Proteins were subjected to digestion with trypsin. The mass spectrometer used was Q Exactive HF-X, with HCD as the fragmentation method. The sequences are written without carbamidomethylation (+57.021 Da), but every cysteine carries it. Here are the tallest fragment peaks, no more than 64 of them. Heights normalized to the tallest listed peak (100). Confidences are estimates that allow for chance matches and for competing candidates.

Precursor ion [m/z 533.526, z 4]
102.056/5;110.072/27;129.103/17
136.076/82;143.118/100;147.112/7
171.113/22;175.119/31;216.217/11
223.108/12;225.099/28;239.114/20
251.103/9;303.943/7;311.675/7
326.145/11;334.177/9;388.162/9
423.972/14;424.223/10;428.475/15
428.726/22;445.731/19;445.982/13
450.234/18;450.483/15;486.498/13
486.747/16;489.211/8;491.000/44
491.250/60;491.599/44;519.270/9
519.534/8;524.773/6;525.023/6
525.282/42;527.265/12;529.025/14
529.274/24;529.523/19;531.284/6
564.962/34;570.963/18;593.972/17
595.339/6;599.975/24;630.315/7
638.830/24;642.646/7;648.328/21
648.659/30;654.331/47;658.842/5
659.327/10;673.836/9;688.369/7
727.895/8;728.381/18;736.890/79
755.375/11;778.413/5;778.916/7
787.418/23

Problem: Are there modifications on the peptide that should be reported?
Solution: No, none.

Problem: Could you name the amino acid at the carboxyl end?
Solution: Arginine, written R.

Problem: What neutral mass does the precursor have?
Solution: 2130.075 Da, from (m/z − 1.00728) × 4.

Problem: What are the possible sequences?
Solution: GIYSHTPVSQGRPEQYRR (secure)

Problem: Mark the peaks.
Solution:
143.118  a2
136.076  imm(Y)
736.890  y12 2+
491.250  y16 4+ isotope
654.331  y16 3+
491.599  y12 3+
491.000  y16 4+
525.282  y13 3+
175.119  y1
225.099  int SH
110.072  imm(H)
599.975  y15 3+
529.274  precursor-NH3 4+
638.830  y10 2+
787.418  y13 2+
171.113  b2
239.114  int HT
529.523  precursor-NH3 4+ isotope
570.963  y14 3+
728.381  y12-NH3 2+
450.234  y15 4+
450.483  y15 4+ isotope
529.025  precursor-H2O 4+
223.108  int YS-CO
755.375  b14 2+
326.145  int SHT
388.162  int YSH
519.270  y17 4+
334.177  b3
251.103  int YS
489.211  int YSHT
727.895  y12-H2O 2+
630.315  y10-NH3 2+
311.675  y4 2+
688.369  y11 2+
778.916  y13-H2O 2+ isotope
531.284  y8 2+
778.413  y13-H2O 2+
102.056  imm(E)